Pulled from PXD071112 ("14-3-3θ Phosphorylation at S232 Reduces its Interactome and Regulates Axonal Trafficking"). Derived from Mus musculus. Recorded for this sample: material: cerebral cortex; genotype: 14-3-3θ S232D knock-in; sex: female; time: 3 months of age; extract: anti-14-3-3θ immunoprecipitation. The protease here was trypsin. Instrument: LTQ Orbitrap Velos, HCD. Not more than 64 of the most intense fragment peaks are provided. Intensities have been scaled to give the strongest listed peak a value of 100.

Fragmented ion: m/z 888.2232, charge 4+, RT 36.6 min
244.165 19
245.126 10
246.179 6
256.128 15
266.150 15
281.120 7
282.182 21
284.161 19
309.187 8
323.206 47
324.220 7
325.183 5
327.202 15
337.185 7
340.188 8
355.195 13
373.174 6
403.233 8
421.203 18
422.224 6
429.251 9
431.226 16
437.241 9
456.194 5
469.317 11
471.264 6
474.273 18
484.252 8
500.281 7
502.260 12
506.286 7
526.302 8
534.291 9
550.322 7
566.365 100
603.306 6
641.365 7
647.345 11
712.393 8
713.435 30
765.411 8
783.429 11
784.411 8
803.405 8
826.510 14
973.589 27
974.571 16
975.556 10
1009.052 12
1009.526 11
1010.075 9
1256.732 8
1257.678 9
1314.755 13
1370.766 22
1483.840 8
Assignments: 244.17 y2+ +PK, 469.32 y4+ +PK, 566.37 y5+ +P, 713.44 y6+ +F, 826.51 y7+ +I, 973.59 y8+ +F, 1256.73 y11+ +PSV, 1370.77 y13+ +GG, 1483.84 y14+ +L, 256.13 internal APS, 266.15 internal PSV-H2O, 284.16 internal PSV, 323.21 internal PPK, 327.20 internal KPT, 340.19 internal PEL, 355.20 internal VAPS, 431.23 internal PSVF, 437.24 internal PPEL, 456.19 internal PTC(+57.02)P, 534.29 internal PPPEL, 550.32 internal PPELL
Matches:
- DKTVAPSTC(+57.02)SKPTC(+57.02)PPPELLGGPSVFIFPPKPK [90%]
PTMs: carbamidomethylation on C9 and carbamidomethylation on C14
Molecular formula: C162H257N39O46S2
Calculated monoisotopic mass: 3548.8411 Da
Intensity explained: 56%
Backbone bonds with an ion: 9 of 32
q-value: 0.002
Specificity: one end was not made by the enzyme
Order not fixed by the main ion series: D1-L19, P23-V25, P30-K31, P32-K33